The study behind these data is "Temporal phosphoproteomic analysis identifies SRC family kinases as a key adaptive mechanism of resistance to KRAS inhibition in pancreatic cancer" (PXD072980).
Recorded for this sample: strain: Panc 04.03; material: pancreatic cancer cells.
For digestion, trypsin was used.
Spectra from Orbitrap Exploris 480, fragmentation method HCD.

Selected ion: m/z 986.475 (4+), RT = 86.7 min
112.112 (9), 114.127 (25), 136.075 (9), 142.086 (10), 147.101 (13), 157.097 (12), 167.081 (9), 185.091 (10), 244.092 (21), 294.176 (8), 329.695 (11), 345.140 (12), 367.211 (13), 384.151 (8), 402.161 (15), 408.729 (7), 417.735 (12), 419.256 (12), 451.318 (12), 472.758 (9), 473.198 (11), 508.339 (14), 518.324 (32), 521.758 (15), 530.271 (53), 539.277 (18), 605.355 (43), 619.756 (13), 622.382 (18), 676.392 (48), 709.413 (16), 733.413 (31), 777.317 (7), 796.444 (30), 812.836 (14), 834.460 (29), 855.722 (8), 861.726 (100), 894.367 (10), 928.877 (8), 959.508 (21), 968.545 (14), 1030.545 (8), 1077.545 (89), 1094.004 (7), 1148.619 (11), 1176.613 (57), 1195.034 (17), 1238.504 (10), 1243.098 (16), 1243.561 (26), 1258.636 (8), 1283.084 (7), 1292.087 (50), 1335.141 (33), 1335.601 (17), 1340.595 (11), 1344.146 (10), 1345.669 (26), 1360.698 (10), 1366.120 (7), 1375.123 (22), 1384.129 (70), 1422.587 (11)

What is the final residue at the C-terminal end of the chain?
Lysine [K].

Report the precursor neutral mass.
With 1.00728 as the proton mass, (m/z − 1.00728) × 4 = 3941.871 Da.

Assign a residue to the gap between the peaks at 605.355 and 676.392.
The gap comes to 71.037. The residue that fits is alanine (A), residue mass 71.037.

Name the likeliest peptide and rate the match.
  [TMTpro]-NVSAGTQDVPSPPSDY[Phospho]VERVDSPMAYSSNGK[TMTpro] [0.90]
  [TMTpro]-NVSAGTQDVPSPPSDYVERVDS[Phospho]PMAYSSNGK[TMTpro] [0.05]

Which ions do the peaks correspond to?
Imm-Y (136.075), internal PS-CO (157.097), internal PS-H2O (167.081), internal PS (185.091), internal QD (244.092), internal TQD (345.140), internal GTQD (402.161), b1 (419.256), y1 (451.318), y2 (508.339), b2 (518.324), b3 (605.355), y3 (622.382), b4 (676.392), y4 (709.413), b5 (733.413), y5 (796.444), b6 (834.460), y20+++ (861.726), y6 (959.508), y7 (1030.545), b8 (1077.545), y16++ (1094.004), a9 (1148.619), b9 (1176.613), y18++ (1195.034), y19++ (1243.561), y9 (1258.636), y20-H2O++ (1283.084), y20++ (1292.087), y21++ (1335.601), y10 (1345.669), b11 (1360.698), y22-H2O++ (1375.123), y22++ (1384.129)

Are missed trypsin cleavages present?
1: after R19.

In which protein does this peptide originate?
Occludin (OCLN, Q16625), residues 300 to 330.